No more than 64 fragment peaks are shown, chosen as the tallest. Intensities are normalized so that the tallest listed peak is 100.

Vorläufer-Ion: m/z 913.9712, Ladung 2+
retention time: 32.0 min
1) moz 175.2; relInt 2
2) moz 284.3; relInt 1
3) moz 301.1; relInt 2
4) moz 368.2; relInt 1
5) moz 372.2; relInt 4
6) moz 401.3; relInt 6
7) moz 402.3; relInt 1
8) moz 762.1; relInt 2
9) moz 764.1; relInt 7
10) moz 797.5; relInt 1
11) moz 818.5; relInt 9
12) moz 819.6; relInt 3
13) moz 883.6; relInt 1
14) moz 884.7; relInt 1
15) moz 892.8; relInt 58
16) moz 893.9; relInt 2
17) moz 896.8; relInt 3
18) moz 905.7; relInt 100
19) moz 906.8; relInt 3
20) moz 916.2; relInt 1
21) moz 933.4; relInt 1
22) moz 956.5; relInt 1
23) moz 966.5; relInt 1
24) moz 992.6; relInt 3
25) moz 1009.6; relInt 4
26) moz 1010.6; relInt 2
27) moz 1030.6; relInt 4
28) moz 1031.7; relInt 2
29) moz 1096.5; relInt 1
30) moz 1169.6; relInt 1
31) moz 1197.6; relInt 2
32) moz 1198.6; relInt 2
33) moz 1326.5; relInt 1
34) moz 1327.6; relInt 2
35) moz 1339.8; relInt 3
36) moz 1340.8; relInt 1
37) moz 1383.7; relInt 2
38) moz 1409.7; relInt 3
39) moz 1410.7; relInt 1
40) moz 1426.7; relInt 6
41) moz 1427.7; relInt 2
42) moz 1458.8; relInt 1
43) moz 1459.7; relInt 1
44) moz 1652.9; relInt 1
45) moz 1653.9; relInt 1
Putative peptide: (+43.01)-GAEAVGIRPDSQSDIIR (leaning)
Observed mass: 1825.928 Da
Fragment ions:
y1 175.2
b3 301.1
b4 372.2
y3 401.3
y3 13C 402.3
y14++ 764.1
b8 797.5
y7 818.5
y7 13C 819.6
b10-NH3 992.6
b10 1009.6
b10 13C 1010.6
y9 1030.6
y9 13C 1031.7
y12-NH3 1339.8
y12-NH3 13C 1340.8
b14-NH3 1409.7
b14-NH3 13C 1410.7
b14 1426.7
b14 13C 1427.7
b16 1652.9
b16 13C 1653.9

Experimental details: Experimental condition: organism: enrichment culture (Acetobacterium wieringae and Comamonas sp.); material: cells; medium: H2/bicarbonate minimal medium; treatment: isoprene; time: 10 days. Enzyme used for proteolysis: trypsin. Run on Orbitrap Fusion Lumos, fragmented with HCD. Fragment m/z values are accurate only to about 0.5.